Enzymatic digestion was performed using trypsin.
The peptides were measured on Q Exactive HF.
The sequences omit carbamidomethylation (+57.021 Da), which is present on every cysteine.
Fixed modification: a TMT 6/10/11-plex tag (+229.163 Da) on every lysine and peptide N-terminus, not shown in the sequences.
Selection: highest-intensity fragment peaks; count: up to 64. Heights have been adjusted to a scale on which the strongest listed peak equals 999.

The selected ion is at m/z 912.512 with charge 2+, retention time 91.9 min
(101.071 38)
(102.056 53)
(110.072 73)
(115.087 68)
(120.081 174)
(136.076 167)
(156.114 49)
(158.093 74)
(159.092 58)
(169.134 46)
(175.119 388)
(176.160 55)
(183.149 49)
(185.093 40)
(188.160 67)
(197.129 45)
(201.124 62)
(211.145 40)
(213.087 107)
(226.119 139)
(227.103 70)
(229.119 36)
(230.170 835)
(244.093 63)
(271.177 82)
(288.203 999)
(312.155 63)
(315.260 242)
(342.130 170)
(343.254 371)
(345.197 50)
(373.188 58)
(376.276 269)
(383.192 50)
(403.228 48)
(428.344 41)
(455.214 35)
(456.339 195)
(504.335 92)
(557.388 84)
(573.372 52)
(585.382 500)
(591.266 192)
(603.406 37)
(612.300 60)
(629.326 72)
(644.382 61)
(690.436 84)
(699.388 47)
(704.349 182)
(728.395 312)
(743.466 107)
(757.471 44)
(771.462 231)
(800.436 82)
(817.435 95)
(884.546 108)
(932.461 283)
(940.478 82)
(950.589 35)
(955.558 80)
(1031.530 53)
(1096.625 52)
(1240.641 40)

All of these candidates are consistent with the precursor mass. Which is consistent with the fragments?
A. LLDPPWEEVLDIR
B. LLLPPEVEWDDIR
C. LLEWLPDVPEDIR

The answer is C.

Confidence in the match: confident
Fragment ions: imm(E) = 102.056 | y(1)-17 = 158.093 | imm(W) = 159.092 | internal-VP-28 = 169.134 | y(1) = 175.119 | internal-LP-28 = 183.149 | internal-PD-28 = 185.093 | internal-VP = 197.129 | internal-DI-28 = 201.124 | internal-LP = 211.145 | internal-PD = 213.087 | internal-PE = 227.103 | internal-DI = 229.119 | cleaved tag = 230.170 | y(2)-17 = 271.177 | y(2) = 288.203 | internal-PDV = 312.155 | a(1) = 315.260 | internal-PED = 342.130 | b(1) = 343.254 | y(3) = 403.228 | a(2) = 428.344 | internal-PEDI = 455.214 | b(2) = 456.339 | a(3) = 557.388 | b(3) = 585.382 | y(5)-17 = 612.300 | y(5) = 629.326 | y(6) = 728.395 | a(4) = 743.466 | b(4) = 771.462 | b(5) = 884.546 | y(8) = 940.478 | b(7) = 1096.625
Likely co-fragmented peptide: DMDLIDVNEAFAPQFLSVQK, 3+, precursor 913.49. Ions: y(1) = 376.276 | y(2) = 504.335 | b(3) = 591.266 | y(3) = 603.406 | y(4) = 690.436 | b(4) = 704.349 | b(5) = 817.435 | b(6) = 932.461 | y(6) = 950.589 | b(7) = 1031.530